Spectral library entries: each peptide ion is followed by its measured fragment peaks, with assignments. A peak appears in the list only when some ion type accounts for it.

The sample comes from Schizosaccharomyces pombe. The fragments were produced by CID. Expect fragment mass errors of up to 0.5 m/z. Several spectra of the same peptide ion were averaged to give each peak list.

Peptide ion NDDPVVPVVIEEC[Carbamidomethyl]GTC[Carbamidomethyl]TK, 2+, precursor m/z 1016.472
524.10	2	b5-NH3
541.10	4	b5
623.10	6	b6-NH3
640.20	28	b6
641.20	5	b6 isotope
726.30	2	y6
836.20	3	b8
844.30	12	y15 2+
855.30	3	y7
902.00	4	y16 2+
935.20	6	b9
936.30	2	b9 isotope
966.30	2	y8-H2O
984.50	6	y8
985.50	3	y8 isotope
1048.40	3	b10
1097.40	10	y9
1098.40	4	y9 isotope
1196.50	6	y10
1197.50	2	y10 isotope
1392.40	100	y12
1393.50	39	y12 isotope
1491.70	8	y13
1492.60	5	y13 isotope
1687.70	2	y15
Estimated confidence: secure

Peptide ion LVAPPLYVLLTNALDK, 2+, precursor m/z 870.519
560.30	3	y5
591.40	1	b6
661.40	4	y6
729.10	100	y13 2+
754.40	4	b7
755.50	2	b7 isotope
764.60	18	y14 2+
774.40	3	y7
853.50	3	b8
887.50	3	y8
966.60	2	b9
986.50	4	y9
987.50	1	y9 isotope
1079.60	2	b10
1149.60	3	y10
1150.60	1	y10 isotope
1180.60	1	b11
1359.70	3	y12
1360.70	1	y12 isotope
1456.70	8	y13
1457.80	3	y13 isotope
1527.80	5	y14
1528.80	2	y14 isotope
Estimated confidence: secure